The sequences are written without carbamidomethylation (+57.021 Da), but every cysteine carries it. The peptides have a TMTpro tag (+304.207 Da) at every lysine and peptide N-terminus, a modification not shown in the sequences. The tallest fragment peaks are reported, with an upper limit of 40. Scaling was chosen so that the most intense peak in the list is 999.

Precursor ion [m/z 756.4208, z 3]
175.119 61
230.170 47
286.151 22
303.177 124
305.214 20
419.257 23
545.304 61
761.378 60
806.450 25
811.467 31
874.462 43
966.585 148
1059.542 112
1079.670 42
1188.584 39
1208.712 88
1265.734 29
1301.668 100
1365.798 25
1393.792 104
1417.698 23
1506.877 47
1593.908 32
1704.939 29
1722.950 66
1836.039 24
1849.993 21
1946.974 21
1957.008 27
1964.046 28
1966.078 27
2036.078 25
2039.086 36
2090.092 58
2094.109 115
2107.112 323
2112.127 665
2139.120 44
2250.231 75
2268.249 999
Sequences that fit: {"NKDLEGQLSELEQR": 0.99}
Molecular formula: C84[13C]14H165N23[15N]4O33 | Calculated mass: 2266.2414 Da | Share of listed intensity explained: 33% | Backbone bonds with an ion: 12 of 13 | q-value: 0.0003 | Source protein: Homer protein homolog 1 (Homer1, Q9Z214) | Protein positions: 310-323 | Protein's organism: Rattus norvegicus | Observed mass: 2266.241 Da | Residues the ladder does not order: K2-D3
Explained peaks:
m/z 175.119: y1
m/z 286.151: y2-NH3
m/z 303.177: y2
m/z 305.214: tag ion
m/z 419.257: b1
m/z 545.304: y4
m/z 761.378: y6
m/z 874.462: y7
m/z 966.585: b3
m/z 1059.542: y9
m/z 1079.670: b4
m/z 1188.584: y10
m/z 1208.712: b5
m/z 1265.734: b6
m/z 1301.668: y11
m/z 1365.798: a7
m/z 1393.792: b7
m/z 1506.877: b8
m/z 1593.908: b9
m/z 1704.939: b10-H2O
m/z 1722.950: b10
m/z 1836.039: b11

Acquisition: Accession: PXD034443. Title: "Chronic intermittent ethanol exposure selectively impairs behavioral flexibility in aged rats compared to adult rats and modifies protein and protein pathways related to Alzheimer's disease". The sample originates from Rattus norvegicus. Sample conditions: material: hippocampus; time: young adult (8 weeks old at start); tmt mix: ethanol gavage and water gavage rats; fraction: 20. Digestion of the proteins employed trypsin. The spectra were recorded on Q Exactive HF.